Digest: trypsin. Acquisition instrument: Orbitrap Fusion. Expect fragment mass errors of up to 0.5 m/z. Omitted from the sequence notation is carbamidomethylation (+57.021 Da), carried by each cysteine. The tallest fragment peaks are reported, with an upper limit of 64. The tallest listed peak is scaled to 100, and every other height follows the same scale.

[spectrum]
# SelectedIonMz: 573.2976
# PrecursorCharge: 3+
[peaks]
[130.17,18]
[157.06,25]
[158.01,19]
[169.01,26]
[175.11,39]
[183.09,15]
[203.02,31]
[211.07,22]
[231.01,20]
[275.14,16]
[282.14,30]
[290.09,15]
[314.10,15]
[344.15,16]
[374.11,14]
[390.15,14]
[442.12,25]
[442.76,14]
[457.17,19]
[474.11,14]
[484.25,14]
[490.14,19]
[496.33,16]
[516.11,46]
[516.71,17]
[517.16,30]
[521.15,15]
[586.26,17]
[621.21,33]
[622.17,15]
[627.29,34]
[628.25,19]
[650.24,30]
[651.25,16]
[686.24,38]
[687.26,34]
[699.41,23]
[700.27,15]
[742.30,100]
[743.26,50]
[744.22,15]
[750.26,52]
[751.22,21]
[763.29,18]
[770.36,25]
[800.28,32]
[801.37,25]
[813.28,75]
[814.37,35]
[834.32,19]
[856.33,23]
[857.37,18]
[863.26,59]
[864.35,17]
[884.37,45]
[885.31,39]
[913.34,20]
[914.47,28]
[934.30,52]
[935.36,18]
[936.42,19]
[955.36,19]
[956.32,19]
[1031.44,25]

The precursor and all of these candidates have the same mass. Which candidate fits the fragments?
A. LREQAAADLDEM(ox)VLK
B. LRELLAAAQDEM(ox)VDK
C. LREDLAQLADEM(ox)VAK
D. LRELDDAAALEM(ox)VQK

It is D, LRELDDAAALEM(ox)VQK. Matched fragment ions of the b and y series: 4 for A, 1 for B, 5 for C and 13 for D.

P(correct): 99%
What each peak is: 275.14 y2 +QK | 374.11 y3 +V | 521.15 y4 +M(ox) | 650.24 y5 +E | 763.29 y6 +L | 834.32 y7 +A | 627.29 b5 | 314.10 b5^2 | 742.30 b6 +D | 813.28 b7 +A | 884.37 b8 +A | 442.76 b8^2 | 955.36 b9 +A | 484.25 a4 | 651.25 y5 isotope | 743.26 b6 isotope | 814.37 b7 isotope